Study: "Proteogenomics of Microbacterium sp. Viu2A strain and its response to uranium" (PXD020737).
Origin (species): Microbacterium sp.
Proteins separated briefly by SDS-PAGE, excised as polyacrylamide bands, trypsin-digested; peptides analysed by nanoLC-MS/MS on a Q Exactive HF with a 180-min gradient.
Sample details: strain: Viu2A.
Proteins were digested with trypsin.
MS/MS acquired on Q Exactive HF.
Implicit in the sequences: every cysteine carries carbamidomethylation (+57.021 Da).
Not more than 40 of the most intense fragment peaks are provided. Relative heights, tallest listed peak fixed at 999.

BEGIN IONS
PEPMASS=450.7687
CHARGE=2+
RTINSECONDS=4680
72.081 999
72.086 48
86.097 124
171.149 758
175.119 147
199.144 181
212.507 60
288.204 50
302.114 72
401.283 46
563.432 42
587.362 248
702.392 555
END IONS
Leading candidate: VVDWIIR (very high, 99%)
Elemental formula: C43H69N11O10
Mass error: -0.0 ppm
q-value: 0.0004
Precursor neutral mass: 899.523 Da
Fragment assignments: [(175.119, "y(1) +R"), (288.204, "y(2) +I"), (401.283, "y(3) +I"), (587.362, "y(4) +W"), (702.392, "y(5) +D"), (199.144, "b(2) +VV"), (171.149, "a(2)"), (302.114, "internal DW"), (72.081, "imm. V"), (86.097, "imm. L/I")]